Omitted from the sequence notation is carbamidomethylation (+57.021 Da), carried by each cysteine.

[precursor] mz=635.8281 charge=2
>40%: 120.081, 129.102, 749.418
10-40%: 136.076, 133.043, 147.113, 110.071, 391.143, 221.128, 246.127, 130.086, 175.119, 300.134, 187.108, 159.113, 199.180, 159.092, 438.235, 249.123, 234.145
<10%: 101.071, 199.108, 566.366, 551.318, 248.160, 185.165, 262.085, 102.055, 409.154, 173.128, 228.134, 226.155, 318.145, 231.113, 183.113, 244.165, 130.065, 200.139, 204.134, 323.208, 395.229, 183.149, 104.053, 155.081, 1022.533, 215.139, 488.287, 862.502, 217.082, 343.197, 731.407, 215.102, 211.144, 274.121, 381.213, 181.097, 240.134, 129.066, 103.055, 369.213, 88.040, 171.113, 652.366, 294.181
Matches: {"FTCIPTLGFSK": "almost certain, 99%"}
Mods: only the fixed ones | Theoretical neutral mass: 1269.6427 Da | Mass error: -0.9 ppm | Matched intensity: 61% | Source protein: non-specific serine/threonine protein kinase (PF3D7_0805700, C0H4R8) | Measured neutral mass: 1269.642 Da
Peak labels: 147.11 = y1, 234.15 = y2, 381.21 = y3, 438.24 = y4, 551.32 = y5, 652.37 = y6, 749.42 = y7, 862.50 = y8, 1022.53 = y9, 249.12 = b2, 409.15 = b3, 129.10 = y1-H2O, 130.09 = y1-NH3, 731.41 = y7-H2O, 231.11 = b2-H2O, 391.14 = b3-H2O, 221.13 = a2, 171.11 = internal-LG, 181.10 = internal-PT-H2O, 183.15 = internal-IP-CO, 199.11 = internal-PT, 211.14 = internal-IP, 215.14 = internal-TL, 246.13 = internal-CI-CO, 262.09 = internal-TC, 274.12 = internal-CI, 369.21 = internal-PTLG, 120.08 = F immonium, 133.04 = C(cam) immonium

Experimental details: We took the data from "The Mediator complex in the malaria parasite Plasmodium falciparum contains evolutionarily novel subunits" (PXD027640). The sample was obtained from Plasmodium falciparum 3D7. Proteins were subjected to digestion with trypsin. The mass spectrometer was Q Exactive.